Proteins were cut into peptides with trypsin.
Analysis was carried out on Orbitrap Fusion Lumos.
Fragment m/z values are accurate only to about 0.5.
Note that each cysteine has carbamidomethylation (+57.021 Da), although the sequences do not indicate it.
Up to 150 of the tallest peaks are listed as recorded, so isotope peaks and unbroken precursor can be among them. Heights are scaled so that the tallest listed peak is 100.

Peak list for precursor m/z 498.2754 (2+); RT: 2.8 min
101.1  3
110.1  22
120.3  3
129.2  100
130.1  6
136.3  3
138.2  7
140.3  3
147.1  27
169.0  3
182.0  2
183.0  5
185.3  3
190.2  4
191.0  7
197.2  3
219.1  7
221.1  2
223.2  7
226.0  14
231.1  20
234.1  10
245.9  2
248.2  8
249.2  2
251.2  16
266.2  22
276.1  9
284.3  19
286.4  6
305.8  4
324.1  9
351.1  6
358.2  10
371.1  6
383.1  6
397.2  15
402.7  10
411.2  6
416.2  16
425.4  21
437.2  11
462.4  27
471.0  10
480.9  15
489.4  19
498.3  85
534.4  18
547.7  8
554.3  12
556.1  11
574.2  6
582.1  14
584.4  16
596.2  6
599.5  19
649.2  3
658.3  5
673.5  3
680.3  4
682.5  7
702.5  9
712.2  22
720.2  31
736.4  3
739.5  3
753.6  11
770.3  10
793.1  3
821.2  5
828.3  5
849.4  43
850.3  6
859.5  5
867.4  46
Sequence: KFADHLHK (99%)
Modified residues: none
Molecular formula: C46H70N14O11
Theoretical neutral mass: 994.5348 Da
Precursor error: +1.4 ppm
Bonds covered: 7 of 7
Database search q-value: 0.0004
Precursor neutral mass: 994.536 Da
Interpreted peaks:
129.2	y1-H2O
867.4	y7
849.4	b7
720.2	y6
147.1	y1
110.1	imm H
266.2	y2-H2O
712.2	b6
425.4	b7++ or y7-H2O++
489.4	parent-H2O++
284.3	y2
534.4	y4
397.2	y3
582.1	b5-NH3
276.1	b2
248.2	a2
649.2	y5
101.1	a1